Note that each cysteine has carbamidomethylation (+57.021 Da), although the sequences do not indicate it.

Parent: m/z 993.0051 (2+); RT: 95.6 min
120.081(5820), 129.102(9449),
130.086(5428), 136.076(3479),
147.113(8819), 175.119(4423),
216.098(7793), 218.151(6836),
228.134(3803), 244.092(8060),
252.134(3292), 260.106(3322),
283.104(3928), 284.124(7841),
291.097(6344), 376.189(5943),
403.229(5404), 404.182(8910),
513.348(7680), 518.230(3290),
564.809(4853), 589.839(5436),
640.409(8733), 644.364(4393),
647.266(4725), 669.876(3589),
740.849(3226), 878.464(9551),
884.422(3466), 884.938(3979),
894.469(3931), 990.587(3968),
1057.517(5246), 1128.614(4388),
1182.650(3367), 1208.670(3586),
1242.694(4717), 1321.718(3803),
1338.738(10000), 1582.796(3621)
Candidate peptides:
* (fo)-FDLNEPLHLSFLQNAAK (0.90)
Calculated monoisotopic mass: 1984.0054 Da; Cleavages seen: 10 of 16; Protein match: Ubiquitin-like modifier-activating enzyme 6 (UBA6, A0AVT1); Location: 747-763; Organism: Homo sapiens; Observed mass: 1983.996 Da; Order taken from the database: F1-D2, P6-L7, H8-L9, S10-F11, L12-Q13, N14-A15
Fragment annotation:
* 1338.74 = y12
* 878.46 = y8
* 129.10 = y1-H2O
* 404.18 = b3
* 147.11 = y1
* 244.09 = NE internal
* 216.10 = NE-CO internal
* 218.15 = y2
* 291.10 = b2
* 376.19 = a3
* 120.08 = imm(F)
* 130.09 = y1-NH3
* 403.23 = y4
* 564.81 = y10^2+
* 647.27 = b5
* 644.36 = y6
* 1128.61 = y10
* 228.13 = LN internal
* 1321.72 = y12-NH3
* 1582.80 = b13
* 669.88 = y12^2+
* 884.42 = b15^2+
* 518.23 = b4

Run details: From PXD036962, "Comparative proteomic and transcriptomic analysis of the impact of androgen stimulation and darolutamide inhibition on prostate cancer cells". The material is from Homo sapiens. Experimental condition: strain: VCaP; material: prostate cancer cell line. The sample was digested using trypsin. Acquisition: HCD on Q Exactive Plus.